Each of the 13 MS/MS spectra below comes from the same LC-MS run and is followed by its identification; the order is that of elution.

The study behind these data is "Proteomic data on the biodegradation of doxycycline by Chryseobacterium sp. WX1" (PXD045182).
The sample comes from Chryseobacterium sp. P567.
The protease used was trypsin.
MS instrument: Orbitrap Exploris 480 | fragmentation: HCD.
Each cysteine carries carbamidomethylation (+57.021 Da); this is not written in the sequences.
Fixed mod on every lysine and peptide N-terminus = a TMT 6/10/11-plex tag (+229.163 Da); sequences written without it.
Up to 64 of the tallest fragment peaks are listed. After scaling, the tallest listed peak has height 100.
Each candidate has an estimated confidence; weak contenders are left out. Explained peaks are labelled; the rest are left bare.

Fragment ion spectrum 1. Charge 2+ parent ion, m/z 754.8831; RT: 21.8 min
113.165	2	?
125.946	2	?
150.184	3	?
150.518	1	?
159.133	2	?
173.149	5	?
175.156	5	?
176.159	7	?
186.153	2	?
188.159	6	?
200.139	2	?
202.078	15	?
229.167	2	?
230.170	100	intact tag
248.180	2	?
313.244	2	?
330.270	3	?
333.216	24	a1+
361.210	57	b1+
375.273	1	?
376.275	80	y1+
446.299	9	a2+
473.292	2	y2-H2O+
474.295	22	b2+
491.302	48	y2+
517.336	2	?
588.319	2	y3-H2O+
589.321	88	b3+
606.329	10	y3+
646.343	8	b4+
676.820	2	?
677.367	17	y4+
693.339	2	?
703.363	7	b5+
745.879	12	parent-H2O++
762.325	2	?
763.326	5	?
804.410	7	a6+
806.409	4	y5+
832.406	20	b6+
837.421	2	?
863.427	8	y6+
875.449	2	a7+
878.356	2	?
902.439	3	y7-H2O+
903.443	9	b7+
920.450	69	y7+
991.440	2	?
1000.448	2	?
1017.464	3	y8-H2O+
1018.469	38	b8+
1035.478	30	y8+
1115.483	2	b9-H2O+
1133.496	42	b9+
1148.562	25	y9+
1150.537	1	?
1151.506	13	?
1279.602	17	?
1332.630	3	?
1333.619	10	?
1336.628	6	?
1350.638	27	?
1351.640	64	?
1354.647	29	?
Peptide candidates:
1. MIDGGEADDK (near certain, 99%)

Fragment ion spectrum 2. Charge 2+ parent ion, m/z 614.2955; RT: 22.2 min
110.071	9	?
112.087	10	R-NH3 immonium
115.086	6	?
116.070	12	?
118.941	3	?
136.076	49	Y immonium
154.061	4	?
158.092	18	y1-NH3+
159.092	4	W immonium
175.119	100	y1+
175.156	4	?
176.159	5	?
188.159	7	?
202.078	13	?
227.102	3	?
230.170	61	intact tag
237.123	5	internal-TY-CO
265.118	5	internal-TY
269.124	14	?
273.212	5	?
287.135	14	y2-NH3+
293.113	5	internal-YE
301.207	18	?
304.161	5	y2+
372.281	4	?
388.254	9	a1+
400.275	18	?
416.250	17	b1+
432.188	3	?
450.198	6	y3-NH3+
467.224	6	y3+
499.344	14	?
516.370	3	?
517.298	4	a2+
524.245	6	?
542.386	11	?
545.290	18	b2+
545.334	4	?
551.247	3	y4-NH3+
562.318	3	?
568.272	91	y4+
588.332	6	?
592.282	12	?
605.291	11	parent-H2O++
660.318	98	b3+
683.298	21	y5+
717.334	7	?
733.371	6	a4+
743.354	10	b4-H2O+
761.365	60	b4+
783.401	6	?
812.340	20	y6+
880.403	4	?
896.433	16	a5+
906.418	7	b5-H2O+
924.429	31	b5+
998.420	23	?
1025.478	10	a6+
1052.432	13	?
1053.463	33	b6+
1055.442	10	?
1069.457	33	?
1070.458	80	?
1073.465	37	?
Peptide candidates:
1. WEDTYER (near certain, 99%)

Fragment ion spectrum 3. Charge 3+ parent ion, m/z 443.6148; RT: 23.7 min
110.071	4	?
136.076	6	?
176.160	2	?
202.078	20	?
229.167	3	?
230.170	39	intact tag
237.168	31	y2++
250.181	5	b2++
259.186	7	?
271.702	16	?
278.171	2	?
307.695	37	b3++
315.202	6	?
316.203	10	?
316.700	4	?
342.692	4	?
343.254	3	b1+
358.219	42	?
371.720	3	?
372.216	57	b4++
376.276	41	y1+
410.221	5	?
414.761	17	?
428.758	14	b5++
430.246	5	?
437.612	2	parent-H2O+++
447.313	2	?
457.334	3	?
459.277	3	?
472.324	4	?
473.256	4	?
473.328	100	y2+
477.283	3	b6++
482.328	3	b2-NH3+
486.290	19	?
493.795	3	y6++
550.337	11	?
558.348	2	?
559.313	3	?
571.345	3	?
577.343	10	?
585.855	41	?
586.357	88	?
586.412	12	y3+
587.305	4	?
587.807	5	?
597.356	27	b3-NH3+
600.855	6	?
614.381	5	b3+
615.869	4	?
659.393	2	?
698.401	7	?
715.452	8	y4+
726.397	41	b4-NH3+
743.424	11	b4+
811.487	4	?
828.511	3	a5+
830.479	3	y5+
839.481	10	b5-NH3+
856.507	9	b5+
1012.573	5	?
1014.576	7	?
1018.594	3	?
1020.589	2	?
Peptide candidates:
1. LRDELPK (near certain, 99%)

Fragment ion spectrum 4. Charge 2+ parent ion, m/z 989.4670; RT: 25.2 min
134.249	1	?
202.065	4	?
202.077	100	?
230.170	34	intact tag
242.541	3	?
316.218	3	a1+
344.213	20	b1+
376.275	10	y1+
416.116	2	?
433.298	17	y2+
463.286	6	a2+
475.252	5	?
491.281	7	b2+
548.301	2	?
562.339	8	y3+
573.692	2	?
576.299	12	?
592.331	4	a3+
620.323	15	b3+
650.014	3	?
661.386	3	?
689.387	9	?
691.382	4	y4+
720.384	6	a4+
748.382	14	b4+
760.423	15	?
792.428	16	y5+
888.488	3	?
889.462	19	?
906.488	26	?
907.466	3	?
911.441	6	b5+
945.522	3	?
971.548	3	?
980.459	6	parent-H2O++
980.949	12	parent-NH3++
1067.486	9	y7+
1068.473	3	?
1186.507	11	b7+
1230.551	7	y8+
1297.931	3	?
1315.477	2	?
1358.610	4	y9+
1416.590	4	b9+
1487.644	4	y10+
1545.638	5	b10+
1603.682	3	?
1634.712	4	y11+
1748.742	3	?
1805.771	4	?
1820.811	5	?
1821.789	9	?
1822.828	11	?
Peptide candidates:
1. NFEQYCDTEEGK (near certain, 99%)

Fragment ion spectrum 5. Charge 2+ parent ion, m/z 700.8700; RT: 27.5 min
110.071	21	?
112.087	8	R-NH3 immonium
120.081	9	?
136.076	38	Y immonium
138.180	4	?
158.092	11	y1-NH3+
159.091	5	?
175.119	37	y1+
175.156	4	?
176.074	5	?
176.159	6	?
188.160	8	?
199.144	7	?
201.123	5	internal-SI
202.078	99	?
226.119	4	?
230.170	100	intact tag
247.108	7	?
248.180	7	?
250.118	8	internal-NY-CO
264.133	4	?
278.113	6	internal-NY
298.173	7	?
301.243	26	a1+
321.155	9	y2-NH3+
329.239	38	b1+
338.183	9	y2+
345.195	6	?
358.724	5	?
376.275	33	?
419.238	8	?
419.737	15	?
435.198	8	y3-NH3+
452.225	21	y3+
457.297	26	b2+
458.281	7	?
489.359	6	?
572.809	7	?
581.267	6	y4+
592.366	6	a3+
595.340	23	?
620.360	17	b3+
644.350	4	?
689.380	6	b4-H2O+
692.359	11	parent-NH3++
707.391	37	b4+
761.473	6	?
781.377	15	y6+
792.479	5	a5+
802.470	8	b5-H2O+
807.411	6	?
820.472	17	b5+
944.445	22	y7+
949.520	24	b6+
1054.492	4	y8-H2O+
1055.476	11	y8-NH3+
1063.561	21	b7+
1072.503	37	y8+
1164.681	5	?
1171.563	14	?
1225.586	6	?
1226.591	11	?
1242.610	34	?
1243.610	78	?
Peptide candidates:
1. VQYSIENYR (near certain, 99%)

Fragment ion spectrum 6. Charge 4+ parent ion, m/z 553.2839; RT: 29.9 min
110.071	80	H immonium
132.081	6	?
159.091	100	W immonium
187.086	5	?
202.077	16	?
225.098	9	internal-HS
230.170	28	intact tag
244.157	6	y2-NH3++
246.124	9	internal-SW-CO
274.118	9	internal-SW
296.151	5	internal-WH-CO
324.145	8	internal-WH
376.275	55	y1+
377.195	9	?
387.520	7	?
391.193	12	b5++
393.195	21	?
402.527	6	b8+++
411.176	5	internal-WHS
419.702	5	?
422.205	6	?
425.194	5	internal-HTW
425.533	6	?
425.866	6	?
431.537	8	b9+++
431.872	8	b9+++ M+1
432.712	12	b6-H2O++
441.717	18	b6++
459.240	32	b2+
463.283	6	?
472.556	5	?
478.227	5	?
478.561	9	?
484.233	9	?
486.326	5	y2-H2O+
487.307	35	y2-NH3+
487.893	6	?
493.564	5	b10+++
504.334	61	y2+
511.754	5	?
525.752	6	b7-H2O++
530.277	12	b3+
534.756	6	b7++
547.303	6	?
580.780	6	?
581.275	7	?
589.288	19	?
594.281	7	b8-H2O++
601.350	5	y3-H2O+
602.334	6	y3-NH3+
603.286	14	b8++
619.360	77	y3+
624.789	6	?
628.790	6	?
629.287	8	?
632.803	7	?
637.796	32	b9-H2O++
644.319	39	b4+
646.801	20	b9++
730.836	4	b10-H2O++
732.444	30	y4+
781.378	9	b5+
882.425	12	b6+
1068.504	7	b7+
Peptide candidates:
1. NDANHTWHSWLDQK (near certain, 99%)

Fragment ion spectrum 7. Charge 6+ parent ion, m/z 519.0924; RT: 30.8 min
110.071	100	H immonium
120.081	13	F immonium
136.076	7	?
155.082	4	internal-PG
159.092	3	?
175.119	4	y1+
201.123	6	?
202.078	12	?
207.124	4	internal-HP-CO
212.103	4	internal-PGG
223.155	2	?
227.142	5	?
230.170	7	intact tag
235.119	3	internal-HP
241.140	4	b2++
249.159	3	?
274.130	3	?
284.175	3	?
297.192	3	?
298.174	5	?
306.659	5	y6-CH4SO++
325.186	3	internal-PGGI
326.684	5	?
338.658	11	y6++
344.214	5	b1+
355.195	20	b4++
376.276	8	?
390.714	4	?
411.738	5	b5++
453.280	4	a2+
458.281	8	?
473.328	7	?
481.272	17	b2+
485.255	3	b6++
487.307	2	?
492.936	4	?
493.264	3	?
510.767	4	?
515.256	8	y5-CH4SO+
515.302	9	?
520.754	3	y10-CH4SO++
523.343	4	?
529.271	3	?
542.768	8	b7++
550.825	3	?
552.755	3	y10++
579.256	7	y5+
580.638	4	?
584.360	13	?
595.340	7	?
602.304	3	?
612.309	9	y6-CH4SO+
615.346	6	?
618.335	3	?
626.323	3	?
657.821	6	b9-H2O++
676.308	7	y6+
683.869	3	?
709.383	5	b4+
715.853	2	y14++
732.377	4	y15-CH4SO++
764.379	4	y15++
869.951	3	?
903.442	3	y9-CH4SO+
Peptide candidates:
1. NHIDLM(ox)DFTLHPGGIVHGPHPGAM(ox)ER (very likely, 90%)

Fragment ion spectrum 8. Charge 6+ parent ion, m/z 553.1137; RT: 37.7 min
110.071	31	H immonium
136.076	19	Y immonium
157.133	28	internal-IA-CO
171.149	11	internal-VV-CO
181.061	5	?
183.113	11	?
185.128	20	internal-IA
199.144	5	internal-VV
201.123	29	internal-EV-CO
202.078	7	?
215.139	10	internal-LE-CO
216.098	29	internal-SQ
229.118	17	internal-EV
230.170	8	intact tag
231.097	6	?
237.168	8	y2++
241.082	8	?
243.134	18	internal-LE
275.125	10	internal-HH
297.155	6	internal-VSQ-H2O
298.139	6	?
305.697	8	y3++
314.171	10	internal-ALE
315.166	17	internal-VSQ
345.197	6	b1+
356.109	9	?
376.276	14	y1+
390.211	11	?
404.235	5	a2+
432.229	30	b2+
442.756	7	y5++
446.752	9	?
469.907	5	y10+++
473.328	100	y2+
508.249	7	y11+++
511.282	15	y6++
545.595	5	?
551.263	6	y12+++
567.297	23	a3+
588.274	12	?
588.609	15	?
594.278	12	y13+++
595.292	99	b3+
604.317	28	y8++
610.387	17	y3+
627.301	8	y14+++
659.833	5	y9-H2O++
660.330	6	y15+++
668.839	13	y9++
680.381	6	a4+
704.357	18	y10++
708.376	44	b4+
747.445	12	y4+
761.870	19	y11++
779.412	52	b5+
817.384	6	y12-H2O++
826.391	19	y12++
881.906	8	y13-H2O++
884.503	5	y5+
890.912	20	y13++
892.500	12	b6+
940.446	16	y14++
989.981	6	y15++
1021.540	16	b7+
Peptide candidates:
1. DSYIALEVSQVVEEDAEGEHHHHPK (near certain, 99%)

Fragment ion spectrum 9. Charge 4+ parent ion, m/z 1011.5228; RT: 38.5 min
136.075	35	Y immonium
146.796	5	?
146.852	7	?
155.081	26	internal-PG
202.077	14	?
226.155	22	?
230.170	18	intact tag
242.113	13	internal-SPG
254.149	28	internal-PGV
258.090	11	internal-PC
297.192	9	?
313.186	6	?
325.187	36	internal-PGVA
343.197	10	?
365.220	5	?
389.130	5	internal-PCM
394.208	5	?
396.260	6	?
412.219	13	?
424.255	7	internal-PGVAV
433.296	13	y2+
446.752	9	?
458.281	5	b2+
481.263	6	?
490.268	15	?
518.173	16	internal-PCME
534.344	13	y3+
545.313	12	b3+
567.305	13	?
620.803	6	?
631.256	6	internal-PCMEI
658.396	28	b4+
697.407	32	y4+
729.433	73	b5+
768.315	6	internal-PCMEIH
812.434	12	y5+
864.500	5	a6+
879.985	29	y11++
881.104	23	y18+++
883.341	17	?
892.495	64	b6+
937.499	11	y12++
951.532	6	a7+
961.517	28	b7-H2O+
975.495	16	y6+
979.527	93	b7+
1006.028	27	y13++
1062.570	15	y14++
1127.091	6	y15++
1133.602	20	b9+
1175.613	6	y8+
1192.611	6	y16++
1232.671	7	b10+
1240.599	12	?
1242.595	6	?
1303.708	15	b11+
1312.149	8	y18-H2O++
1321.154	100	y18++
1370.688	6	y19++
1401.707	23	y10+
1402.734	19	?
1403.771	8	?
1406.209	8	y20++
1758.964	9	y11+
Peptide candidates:
1. DLSLAYSPGVAVPCMEIHDKPETVYDYTGK (near certain, 99%)

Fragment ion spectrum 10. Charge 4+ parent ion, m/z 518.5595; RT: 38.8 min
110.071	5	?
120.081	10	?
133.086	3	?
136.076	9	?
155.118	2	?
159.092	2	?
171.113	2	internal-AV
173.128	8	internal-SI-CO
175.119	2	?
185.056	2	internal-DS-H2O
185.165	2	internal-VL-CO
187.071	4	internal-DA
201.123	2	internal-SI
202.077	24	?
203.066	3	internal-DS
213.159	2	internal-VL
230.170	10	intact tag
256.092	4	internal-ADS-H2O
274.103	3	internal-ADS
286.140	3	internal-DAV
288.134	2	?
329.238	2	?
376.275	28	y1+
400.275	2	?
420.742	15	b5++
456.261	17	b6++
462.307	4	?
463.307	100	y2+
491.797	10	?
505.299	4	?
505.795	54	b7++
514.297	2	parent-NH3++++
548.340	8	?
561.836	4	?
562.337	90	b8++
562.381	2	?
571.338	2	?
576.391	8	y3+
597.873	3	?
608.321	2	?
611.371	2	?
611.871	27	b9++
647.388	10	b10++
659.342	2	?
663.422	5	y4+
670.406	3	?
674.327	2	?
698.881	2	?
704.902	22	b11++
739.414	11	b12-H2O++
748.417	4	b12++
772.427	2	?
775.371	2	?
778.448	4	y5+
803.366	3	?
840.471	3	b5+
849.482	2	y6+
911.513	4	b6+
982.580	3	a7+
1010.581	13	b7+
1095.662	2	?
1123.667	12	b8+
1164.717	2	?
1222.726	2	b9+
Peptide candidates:
1. RPELDAVLVADSISK (near certain, 99%)

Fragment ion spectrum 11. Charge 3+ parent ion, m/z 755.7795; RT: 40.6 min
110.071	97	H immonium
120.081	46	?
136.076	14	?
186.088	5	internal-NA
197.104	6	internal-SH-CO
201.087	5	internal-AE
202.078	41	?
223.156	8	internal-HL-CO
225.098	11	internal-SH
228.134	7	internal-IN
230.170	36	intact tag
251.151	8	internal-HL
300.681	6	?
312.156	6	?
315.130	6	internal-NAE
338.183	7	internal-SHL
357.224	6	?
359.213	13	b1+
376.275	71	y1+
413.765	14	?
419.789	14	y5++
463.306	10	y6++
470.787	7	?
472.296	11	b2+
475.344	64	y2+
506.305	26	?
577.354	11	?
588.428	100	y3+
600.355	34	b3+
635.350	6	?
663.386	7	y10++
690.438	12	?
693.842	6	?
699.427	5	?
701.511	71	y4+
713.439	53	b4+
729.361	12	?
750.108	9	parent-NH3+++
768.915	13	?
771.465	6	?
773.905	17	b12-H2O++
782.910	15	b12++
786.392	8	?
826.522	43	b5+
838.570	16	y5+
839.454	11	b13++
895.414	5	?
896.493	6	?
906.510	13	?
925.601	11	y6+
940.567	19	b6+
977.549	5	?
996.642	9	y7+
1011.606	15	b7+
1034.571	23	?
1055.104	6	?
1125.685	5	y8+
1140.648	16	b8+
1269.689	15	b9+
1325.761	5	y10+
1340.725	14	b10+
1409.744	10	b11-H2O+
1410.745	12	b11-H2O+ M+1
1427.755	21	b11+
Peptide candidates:
1. ELQLINAEEASHLIVK (near certain, 99%)

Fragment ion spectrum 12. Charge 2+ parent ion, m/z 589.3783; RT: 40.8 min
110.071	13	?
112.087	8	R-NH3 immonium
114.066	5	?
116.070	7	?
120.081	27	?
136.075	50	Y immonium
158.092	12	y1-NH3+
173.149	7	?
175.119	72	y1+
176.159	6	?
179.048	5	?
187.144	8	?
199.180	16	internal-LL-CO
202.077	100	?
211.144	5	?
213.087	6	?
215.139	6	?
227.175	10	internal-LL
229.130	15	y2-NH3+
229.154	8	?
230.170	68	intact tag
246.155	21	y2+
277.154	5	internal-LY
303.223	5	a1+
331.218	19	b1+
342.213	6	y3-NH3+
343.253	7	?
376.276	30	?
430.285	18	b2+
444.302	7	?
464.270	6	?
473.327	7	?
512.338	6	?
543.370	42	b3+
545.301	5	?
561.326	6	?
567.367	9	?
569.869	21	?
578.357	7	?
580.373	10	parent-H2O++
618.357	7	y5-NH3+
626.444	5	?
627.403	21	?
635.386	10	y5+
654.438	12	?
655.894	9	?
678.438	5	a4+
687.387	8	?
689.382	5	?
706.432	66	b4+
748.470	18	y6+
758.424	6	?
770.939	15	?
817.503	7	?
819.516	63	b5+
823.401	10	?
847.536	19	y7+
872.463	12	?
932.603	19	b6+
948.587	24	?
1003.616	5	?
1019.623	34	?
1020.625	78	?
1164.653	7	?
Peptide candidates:
1. TVLYLLAR (near certain, 99%)

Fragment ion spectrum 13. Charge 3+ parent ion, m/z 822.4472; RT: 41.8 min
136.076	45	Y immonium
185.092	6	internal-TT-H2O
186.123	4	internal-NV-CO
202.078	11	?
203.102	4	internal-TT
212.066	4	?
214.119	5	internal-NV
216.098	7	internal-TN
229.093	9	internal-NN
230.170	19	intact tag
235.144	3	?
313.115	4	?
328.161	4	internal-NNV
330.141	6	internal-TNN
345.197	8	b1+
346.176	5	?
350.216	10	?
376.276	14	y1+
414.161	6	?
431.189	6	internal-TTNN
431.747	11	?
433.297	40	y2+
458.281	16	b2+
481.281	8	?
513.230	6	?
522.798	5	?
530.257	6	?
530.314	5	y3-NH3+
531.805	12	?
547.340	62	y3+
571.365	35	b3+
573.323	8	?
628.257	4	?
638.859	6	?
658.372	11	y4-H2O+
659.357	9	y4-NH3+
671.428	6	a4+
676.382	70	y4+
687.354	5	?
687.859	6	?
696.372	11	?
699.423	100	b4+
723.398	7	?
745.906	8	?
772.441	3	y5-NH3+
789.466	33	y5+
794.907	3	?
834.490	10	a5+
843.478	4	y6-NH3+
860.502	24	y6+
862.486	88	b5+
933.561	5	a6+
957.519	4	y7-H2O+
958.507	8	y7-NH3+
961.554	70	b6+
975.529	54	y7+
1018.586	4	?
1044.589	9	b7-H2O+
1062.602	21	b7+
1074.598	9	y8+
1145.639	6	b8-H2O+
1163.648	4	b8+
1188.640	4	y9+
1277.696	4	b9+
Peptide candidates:
1. DLLQYVTTNNVDALENGK (near certain, 99%)